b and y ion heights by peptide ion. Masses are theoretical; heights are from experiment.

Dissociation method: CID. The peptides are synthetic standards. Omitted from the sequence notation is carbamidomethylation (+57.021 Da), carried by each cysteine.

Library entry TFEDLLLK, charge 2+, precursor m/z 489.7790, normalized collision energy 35
147.113,"10" y1
249.123,"270" b2
260.197,"30" y2
373.281,"20" y3
378.166,"30" b3
439.255,"70" y7^2+
601.392,"100" y5
606.277,"10" b5
719.361,"30" b6
730.435,"999" y6
832.445,"20" b7
877.503,"30" y7

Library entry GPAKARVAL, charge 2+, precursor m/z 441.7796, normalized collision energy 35
132.102,"20" y1
155.081,"210" b2
203.139,"30" y2
226.119,"200" b3
291.180,"100" b6^2+
329.224,"140" y6^2+
340.714,"150" b7^2+
354.214,"130" b4
364.742,"150" y7^2+
376.232,"859" b8^2+
413.269,"250" y8^2+
425.251,"170" b5
458.309,"160" y4
529.346,"999" y5
581.352,"50" b6
657.441,"490" y6
680.420,"60" b7
728.478,"310" y7
751.457,"80" b8

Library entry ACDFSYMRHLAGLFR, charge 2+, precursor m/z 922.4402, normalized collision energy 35
322.187,"10" y2
347.102,"20" b3
435.271,"10" y3
485.291,"10" y8^2+
492.293,"40" y4
516.207,"10" b8^2+
550.811,"20" y9^2+
563.330,"70" y5
584.737,"20" b9^2+
632.343,"40" y10^2+
641.279,"30" b10^2+
675.859,"30" y11^2+
676.414,"100" y6
705.308,"110" b12^2+
744.266,"20" b6
749.393,"999" y12^2+
761.850,"90" b13^2+
806.906,"150" y13^2+
813.473,"240" y7
835.384,"70" b14^2+
875.306,"20" b7
886.922,"50" y14^2+
969.574,"10" y8
1031.407,"100" b8
1168.466,"40" b9
1281.550,"40" b10
1352.587,"40" b11
1409.609,"20" b12
1522.693,"30" b13
1669.761,"90" b14

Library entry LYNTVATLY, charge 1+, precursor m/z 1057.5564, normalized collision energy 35
391.198,"10" b3
591.314,"90" b5
662.351,"80" b6
763.398,"150" b7
876.483,"999" b8